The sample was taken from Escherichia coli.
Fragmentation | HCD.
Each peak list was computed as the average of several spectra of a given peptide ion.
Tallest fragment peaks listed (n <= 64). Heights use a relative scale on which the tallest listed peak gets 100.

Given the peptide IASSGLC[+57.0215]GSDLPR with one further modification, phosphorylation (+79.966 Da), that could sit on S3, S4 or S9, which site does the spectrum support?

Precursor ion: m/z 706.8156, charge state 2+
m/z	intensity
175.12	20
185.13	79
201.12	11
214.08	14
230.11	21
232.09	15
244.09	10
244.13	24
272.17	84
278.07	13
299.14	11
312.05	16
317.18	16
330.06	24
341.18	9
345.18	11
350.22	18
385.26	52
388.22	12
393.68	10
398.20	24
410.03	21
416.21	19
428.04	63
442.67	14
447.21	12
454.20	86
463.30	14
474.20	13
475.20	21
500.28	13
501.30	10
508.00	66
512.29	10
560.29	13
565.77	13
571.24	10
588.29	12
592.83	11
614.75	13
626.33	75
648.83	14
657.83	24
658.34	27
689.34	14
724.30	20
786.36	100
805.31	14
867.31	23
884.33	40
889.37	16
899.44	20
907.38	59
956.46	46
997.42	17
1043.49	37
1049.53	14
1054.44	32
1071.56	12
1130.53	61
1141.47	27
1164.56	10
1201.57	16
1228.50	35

There is a fit between y6 at 724.30, y7 at 884.33 and y9 at 1054.44 and S9, and none between y6 at 724.30, y7 at 884.33 and y9 at 1054.44 and S4. Placement on S9 fits y6 at 724.30, y7 at 884.33 and y9 at 1054.44; placement on S3 does not. S9 bears the modification, and the peptide is IASSGLC[+57.0215]GS[+79.9663]DLPR.

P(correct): 0.99
Peak labels: 175.12 -> y1, 185.13 -> b2, 214.08 -> internal SSG-H2O, 232.09 -> internal SSG, 272.17 -> y2, 341.18 -> b4-H2O, 345.18 -> internal SSGL, 385.26 -> y3, 388.22 -> a5, 393.68 -> y7-H3PO4++, 398.20 -> b5-H2O, 416.21 -> b5, 442.67 -> y7++, 500.28 -> y4, 565.77 -> y11-H3PO4++, 571.24 -> y10++, 614.75 -> y11++, 626.33 -> y6-H3PO4, 657.83 -> precursor-H3PO4++, 658.34 -> precursor-H3PO4++ 13C, 724.30 -> y6, 786.36 -> y7-H3PO4, 867.31 -> y7-NH3, 884.33 -> y7, 899.44 -> y8-H3PO4, 956.46 -> y9-H3PO4, 997.42 -> y8, 1054.44 -> y9, 1130.53 -> y11-H3PO4, 1141.47 -> b11, 1201.57 -> y12-H3PO4, 1228.50 -> y11